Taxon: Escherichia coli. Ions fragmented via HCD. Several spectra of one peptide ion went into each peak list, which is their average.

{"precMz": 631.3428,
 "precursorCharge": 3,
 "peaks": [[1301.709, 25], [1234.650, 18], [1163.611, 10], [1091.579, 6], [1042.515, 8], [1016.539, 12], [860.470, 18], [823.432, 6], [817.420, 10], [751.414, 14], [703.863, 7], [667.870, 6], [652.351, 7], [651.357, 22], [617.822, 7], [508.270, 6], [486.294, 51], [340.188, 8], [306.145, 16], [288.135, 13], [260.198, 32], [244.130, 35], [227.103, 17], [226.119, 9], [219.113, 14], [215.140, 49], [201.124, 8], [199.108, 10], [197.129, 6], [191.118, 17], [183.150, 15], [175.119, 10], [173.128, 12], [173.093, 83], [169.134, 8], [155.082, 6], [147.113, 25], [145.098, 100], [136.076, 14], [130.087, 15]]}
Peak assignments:
| m/z | ion |
|---|---|
| 147.113 | y1 +K |
| 260.198 | y2 +L |
| 486.294 | y4 +PE |
| 1091.579 | y9 |
| 1301.709 | y11 +PL |
| 651.357 | y11²⁺ |
| 751.414 | y13²⁺ +SL |
| 860.470 | y15²⁺ +AF |
| 173.093 | b2 +TA |
| 244.130 | b3 +A |
| 130.087 | y1-NH3 |
| 155.082 | b2-H2O |
| 226.119 | b3-H2O |
| 145.098 | a2 |
| 173.128 | internal SL-CO |
| 191.118 | internal AF-CO |
| 199.108 | internal PE-CO |
| 201.124 | internal SL |
| 219.113 | internal AF |
| 227.103 | internal PE |
| 288.135 | internal AFS-H2O |
| 306.145 | internal AFS |
| 340.188 | internal PEL |
Peptide candidates:
1. TAAFSLPLLQNLDPELK and a sodium ion in place of a proton (+21.982 Da), position not fixed by the fragments | 0.99
Protein: ATP-dependent RNA helicase DeaD (deaD, P0A9P6)
Position in protein: 57-73
Protein's organism: Escherichia coli